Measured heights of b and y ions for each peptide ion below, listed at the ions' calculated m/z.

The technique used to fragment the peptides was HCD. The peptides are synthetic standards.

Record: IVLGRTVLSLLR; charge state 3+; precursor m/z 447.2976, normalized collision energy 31
175.119	5	y1
213.160	8	b2
488.319	4	y4
507.825	10	y9^2+
564.367	100	y10^2+
601.403	3	y5
613.901	33	y11^2+
801.519	2	y7

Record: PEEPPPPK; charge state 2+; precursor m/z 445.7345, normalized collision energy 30
147.113	7	y1
227.103	64	b2
244.166	43	y2
268.166	4	y5^2+
341.218	52	y3
356.145	44	b3
438.271	49	y4
453.198	48	b4
535.324	100	y5
550.251	44	b5
647.304	12	b6
664.366	29	y6
744.356	1	b7
793.409	43	y7

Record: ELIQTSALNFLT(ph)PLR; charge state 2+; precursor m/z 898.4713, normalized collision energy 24
175.119	14	y1
243.134	45	b2
356.218	36	b3
385.256	61	y3
484.277	26	b4
566.270	45	y4
585.324	19	b5
672.356	9	b6
679.354	26	y5
720.866	34	y12^2+
743.393	11	b7
777.408	33	y13^2+
826.422	42	y6
856.477	22	b8
940.465	78	y7
1053.549	69	y8
1117.589	12	b10
1124.586	52	y9
1211.618	87	y10
1312.666	100	y11
1440.725	25	y12

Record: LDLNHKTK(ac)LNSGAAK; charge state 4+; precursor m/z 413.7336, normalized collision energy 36
147.113	100	y1
218.150	92	y2
229.118	43	b2
289.187	38	y3
346.208	62	y4
433.241	53	y5
456.245	3	b4
496.780	13	b8^2+
547.283	35	y6
593.304	4	b5
598.841	5	y11^2+
660.367	13	y7
721.399	3	b6
822.447	4	b7
830.473	3	y8
931.521	9	y9
992.552	9	b8
1059.616	3	y10

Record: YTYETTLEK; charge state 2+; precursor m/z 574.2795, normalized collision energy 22
147.113	3	y1
265.118	51	b2
276.155	2	y2
389.239	2	y3
428.182	1	b3
442.224	11	y7^2+
490.287	3	y4
492.748	4	y8^2+
557.224	3	b4
591.335	13	y5
720.377	20	y6
883.441	100	y7
984.488	24	y8

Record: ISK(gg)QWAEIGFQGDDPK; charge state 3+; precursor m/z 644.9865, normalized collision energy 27
147.113	4	y1
201.123	10	b2
244.166	58	y2
359.193	4	y3
403.688	4	y7^2+
414.722	9	b6^2+
479.243	15	b7^2+
488.740	11	y9^2+
531.241	28	y5
535.785	4	b8^2+
564.296	6	b9^2+
571.320	7	b4
659.299	30	y6
806.368	25	y7
828.436	15	b6
863.389	100	y8
866.918	4	y14^2+
910.434	8	y15^2+
957.479	52	b7
976.473	23	y9
1070.563	9	b8
1105.516	18	y10
1127.584	8	b9
1176.553	7	y11

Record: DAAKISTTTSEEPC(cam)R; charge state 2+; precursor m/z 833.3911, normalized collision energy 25
175.119	5	y1
187.071	8	b2
258.108	12	b3
386.203	35	b4
432.202	36	y3
499.287	74	b5
561.245	17	y4
586.320	18	b6
687.367	8	b7
690.288	7	y5
704.840	44	y12^2+
740.359	30	y13^2+
775.878	30	y14^2+
777.320	16	y6
788.415	7	b8
878.367	23	y7
889.463	4	b9
976.495	2	b10
979.415	24	y8
1080.463	25	y9
1105.537	6	b11
1167.495	100	y10
1234.580	11	b12
1280.579	48	y11
1408.674	1	y12

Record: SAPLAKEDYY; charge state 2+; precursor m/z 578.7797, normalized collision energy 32
159.076	17	b2
182.081	61	y1
256.129	7	b3
345.145	11	y2
369.213	2	b4
440.250	2	b5
499.745	100	y8^2+
697.388	2	b7
717.309	17	y5
788.346	75	y6
812.415	6	b8
901.430	39	y7
975.478	4	b9
998.483	25	y8

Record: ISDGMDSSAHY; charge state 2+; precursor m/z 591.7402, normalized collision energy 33
182.081	3	y1
201.123	37	b2
316.150	4	b3
319.140	89	y2
373.172	4	b4
390.177	18	y3
405.658	1	y7^2+
477.209	15	y4
564.241	36	y5
679.268	48	y6
810.309	13	y7
867.330	49	y8
982.357	66	y9
1069.389	100	y10

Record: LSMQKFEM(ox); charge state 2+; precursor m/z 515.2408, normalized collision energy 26
166.053	33	y1
201.123	50	b2
295.096	5	y2
332.164	1	b3
349.663	2	y5^2+
415.183	60	y6^2+
432.718	1	b7^2+
442.164	7	y3
458.699	15	y7^2+
460.222	6	b4
570.259	35	y4
588.317	2	b5
698.318	57	y5
735.386	6	b6
829.358	97	y6
864.428	18	b7
916.390	100	y7

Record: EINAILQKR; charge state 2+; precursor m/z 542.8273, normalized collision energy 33
175.119	13	y1
243.134	14	b2
303.214	8	y2
329.224	5	y5^2+
357.177	14	b3
364.742	8	y6^2+
421.764	27	y7^2+
428.214	15	b4
431.272	21	y3
478.306	7	y8^2+
541.298	3	b5
544.357	79	y4
657.441	54	y5
728.478	41	y6
842.521	100	y7

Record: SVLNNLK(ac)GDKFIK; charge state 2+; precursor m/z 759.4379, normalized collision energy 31
147.113	55	y1
187.108	100	b2
260.197	31	y2
300.192	26	b3
407.265	26	y3
414.235	5	b4
528.278	14	b5
535.360	40	y4
552.824	17	y9^2+
609.846	39	y10^2+
641.362	12	b6
650.387	5	y5
666.388	93	y11^2+
707.409	84	y6
715.922	4	y12^2+
811.467	3	b7
877.514	99	y7
990.598	56	y8
1104.641	55	y9
1111.611	3	b10
1218.684	78	y10
1258.679	20	b11
1331.768	36	y11
1371.763	11	b12

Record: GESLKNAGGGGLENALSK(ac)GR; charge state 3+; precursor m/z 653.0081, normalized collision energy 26
175.119	2	y1
187.071	9	b2
232.140	19	y2
245.143	3	y4^2+
274.103	4	b3
301.685	7	y5^2+
337.203	2	y6^2+
387.187	2	b4
394.225	4	y7^2+
402.246	21	y3
436.217	2	b10^2+
458.746	5	y8^2+
464.728	12	b11^2+
489.278	100	y4
515.282	5	b5
521.270	9	b12^2+
585.791	16	b13^2+
602.362	95	y5
629.325	5	b6
642.813	16	b14^2+
673.399	36	y6
678.331	75	b15^2+
700.362	9	b7
734.873	4	b16^2+
757.384	6	b8
778.389	2	b17^2+
785.918	5	y16^2+
787.442	66	y7
814.405	5	b9
842.460	2	y17^2+
863.442	2	b18^2+
871.427	6	b10
885.977	12	y18^2+
916.485	37	y8
928.448	53	b11
1029.569	2	y9
1041.532	20	b12
1170.575	11	b13
1284.618	2	b14
1355.655	3	b15